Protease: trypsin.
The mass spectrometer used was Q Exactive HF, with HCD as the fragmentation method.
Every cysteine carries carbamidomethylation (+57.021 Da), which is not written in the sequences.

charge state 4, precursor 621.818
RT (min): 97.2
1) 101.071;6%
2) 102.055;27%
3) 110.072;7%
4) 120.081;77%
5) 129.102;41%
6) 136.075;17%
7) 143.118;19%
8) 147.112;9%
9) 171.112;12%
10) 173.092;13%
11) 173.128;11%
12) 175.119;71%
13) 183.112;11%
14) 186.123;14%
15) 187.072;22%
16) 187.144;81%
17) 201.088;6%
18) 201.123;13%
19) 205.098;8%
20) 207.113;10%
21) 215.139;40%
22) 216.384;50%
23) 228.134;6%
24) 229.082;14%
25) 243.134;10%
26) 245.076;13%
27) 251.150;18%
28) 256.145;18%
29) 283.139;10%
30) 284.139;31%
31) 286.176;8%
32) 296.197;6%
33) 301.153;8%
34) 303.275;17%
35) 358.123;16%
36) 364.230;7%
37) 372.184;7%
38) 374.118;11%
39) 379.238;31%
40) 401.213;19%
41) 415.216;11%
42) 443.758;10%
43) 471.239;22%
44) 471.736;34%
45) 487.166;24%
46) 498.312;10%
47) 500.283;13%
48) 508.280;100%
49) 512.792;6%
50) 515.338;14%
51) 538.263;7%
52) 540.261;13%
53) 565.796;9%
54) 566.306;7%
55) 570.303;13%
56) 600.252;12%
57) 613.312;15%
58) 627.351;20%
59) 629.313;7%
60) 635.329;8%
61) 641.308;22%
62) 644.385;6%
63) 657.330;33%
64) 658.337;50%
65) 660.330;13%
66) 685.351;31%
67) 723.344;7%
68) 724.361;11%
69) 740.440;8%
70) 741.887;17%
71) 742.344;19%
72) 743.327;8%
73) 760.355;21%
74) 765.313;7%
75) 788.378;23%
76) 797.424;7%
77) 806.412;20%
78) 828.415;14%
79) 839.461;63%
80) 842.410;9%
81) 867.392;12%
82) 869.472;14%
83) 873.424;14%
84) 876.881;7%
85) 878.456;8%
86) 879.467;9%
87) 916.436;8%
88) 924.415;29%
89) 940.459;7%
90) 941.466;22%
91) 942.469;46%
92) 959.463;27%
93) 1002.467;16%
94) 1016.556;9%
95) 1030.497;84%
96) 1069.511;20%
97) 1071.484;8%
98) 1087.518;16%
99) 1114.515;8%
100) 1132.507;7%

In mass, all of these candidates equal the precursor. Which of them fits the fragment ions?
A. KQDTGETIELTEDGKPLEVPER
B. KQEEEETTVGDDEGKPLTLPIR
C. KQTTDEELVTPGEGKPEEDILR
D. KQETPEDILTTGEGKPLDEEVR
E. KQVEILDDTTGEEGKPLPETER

Candidate A.

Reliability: 99%
Peak annotations:
m/z 175.119: y1+ +R
m/z 401.213: y3+ +PE
m/z 500.283: y4+ +V
m/z 629.313: y5+ +E
m/z 839.461: y7+ +PL
m/z 512.792: y9++ +GK
m/z 570.303: y10++ +D
m/z 685.351: y12++ +TE
m/z 741.887: y13++ +L
m/z 806.412: y14++ +E
m/z 372.184: b3+ +KQD
m/z 760.355: b7+
m/z 873.424: b8+ +I
m/z 1002.467: b9+ +E
m/z 120.081: b2-H2O++
m/z 742.344: b7-H2O+
m/z 743.327: b7-NH3+
m/z 101.071: imm. Q
m/z 102.055: imm. E